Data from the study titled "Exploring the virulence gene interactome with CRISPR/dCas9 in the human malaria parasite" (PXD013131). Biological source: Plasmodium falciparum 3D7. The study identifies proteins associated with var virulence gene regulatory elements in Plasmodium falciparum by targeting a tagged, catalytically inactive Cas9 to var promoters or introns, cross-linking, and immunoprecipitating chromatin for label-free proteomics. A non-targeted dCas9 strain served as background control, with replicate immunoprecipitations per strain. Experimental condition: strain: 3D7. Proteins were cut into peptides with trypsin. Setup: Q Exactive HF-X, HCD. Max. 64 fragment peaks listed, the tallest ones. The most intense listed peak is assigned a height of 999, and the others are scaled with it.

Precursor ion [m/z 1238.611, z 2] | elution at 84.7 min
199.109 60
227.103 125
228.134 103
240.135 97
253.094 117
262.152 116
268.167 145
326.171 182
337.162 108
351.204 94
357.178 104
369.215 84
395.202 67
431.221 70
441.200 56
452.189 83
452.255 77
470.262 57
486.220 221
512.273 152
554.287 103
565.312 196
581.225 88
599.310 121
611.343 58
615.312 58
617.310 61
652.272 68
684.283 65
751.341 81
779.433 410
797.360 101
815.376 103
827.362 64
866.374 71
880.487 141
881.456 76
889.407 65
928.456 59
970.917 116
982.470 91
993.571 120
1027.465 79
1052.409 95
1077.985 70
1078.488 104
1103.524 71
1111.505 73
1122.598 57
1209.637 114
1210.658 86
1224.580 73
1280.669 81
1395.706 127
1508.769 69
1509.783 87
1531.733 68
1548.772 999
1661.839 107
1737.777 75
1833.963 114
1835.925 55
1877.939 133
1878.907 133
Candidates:
1. NLEEISEIPVQLETSNDGIGYR [near certain]
Calculated monoisotopic mass: 2475.2129 Da | Bonds covered: 11 of 21 | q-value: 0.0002 | Organism: Plasmodium falciparum | Residues whose order the peaks leave open: N1-L2, S6-E7, P9-Q11, T14-D17, G18-I19, G20-R22
Fragment ions:
1548.772: y14
486.220: b4
565.312: y5
1877.939: y17
599.310: b5
1661.839: y15
357.178: b3
228.134: b2
815.376: b7
797.360: b7-H2O
982.470: y9
1111.505: y10
1224.580: y11
1531.733: y14-NH3
395.202: y3
928.456: b8
470.262: int. VQLE